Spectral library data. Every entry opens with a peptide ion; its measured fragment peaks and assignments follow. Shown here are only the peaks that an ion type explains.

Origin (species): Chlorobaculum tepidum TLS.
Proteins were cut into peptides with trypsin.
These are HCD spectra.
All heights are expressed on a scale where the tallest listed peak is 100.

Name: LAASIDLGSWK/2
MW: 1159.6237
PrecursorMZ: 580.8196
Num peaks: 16
185.128 74 b2
201.124 6 int SI
229.118 6 int ID
256.166 13 b3
325.186 5 b4-H2O
333.192 23 y2
353.182 7 y6 2+
420.225 8 y3
477.246 19 y4
590.329 32 y5
705.357 50 y6
818.440 29 y7
905.472 65 y8
958.499 11 y9-H2O
976.509 100 y9
1047.547 44 y10
Match confidence: near certain, 99%

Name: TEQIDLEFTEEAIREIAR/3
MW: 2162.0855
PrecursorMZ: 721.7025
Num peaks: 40
201.123 7 int ID-CO
203.102 53 a2
213.087 4 b2-H2O
214.155 9 int QI-CO
215.139 8 int LE-CO
225.124 5 int LE-H2O
229.118 6 int ID
229.129 4 y2-NH3
231.097 30 b2
240.098 6 int EQ-H2O
242.150 6 int QI
243.134 5 int LE
249.124 5 int FT
258.108 5 int EQ
331.163 4 a3
340.149 4 int DLE-H2O
358.162 5 int DLE
359.157 33 b3
359.241 5 y3
414.756 8 y7 2+
479.276 8 y8 2+
594.322 17 y10 2+
667.857 38 y11 2+
723.373 7 y12-H2O 2+
723.874 9 y12-H2O 2+ iso1
732.378 42 y12 2+
788.920 57 y13 2+
811.476 6 y7-NH3
837.427 7 y14-H2O 2+
837.930 8 y14-H2O 2+ iso1
846.433 100 y14 2+
902.976 63 y15 2+
940.516 6 y8-NH3
957.999 8 y16-H2O 2+
958.494 24 y16-NH3 2+
967.004 39 y16 2+
1069.559 5 y9-NH3
1170.606 8 y10-NH3
1317.678 8 y11-NH3
1446.725 8 y12-NH3
Match confidence: near certain, 99%

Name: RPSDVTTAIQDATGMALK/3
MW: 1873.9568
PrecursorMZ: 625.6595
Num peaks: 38
242.149 6 int IQ
244.092 7 int QD
260.106 3 int GMA
260.196 12 y2
319.666 3 b6-H2O 2+
331.234 12 y3
345.140 2 int DATG
357.177 3 int IQD
370.191 13 b7-H2O 2+
379.196 2 b7 2+
405.708 18 b8-H2O 2+
414.714 3 b8 2+
456.220 15 b4
458.732 12 y9-H2O 2+
462.273 5 y4
471.256 3 b9 2+
519.296 19 y5
555.289 11 b5
592.799 2 b11 2+
620.343 21 y6
638.326 7 b6-H2O
656.336 8 b6
691.381 23 y7
729.392 5 a7
739.373 28 b7-H2O
757.384 25 b7
800.426 29 a8
806.407 52 y8
810.411 7 b8-H2O
828.421 100 b8
913.507 16 a9
916.455 8 y9-H2O
917.441 34 y9-NH3
934.466 38 y9
941.504 33 b9
1047.552 8 y10
1069.558 4 b10
1118.591 2 y11
Match confidence: near certain, 99%

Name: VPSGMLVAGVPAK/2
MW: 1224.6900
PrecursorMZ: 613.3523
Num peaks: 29
185.092 15 int PS
197.129 16 b2
201.124 4 y2-NH3
213.160 5 int LV
218.150 11 y2
242.113 12 int PSG
254.150 5 int GVP
276.100 5 int SGM
284.161 5 b3
315.203 100 y3
341.182 5 b4
373.154 17 int PSGM
454.265 5 y5-NH3
471.293 17 y5
472.223 4 b5
486.239 18 int PSGML
542.330 25 y6
557.314 8 a6
563.818 52 y12 2+
585.308 15 b6
641.398 24 y7
684.372 4 b7
754.482 19 y8
784.436 5 a9
812.433 20 b9
911.503 6 b10
942.544 26 y10
1029.576 61 y11
1126.625 12 y12
Match confidence: near certain, 99%

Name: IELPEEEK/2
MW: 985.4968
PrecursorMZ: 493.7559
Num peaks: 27
183.150 2 int LP-CO
199.108 5 int PE-CO
211.144 3 int LP
215.139 71 a2
227.103 15 int PE
241.082 3 int EE-H2O
243.134 83 b2
258.145 6 y2-H2O
259.092 5 int EE
276.155 11 y2
316.150 11 y5 2+
340.186 5 int ELP
356.146 25 int PEE
356.217 3 b3
372.694 2 y6 2+
387.187 14 y3-H2O
405.198 12 y3
469.229 6 int ELPE
485.188 22 int PEEE
516.228 5 y4-H2O
534.242 6 y4
613.285 7 y5-H2O
631.293 100 y5
726.366 7 y6-H2O
744.377 53 y6
855.408 9 y7-H2O
873.419 21 y7
Match confidence: near certain, 99%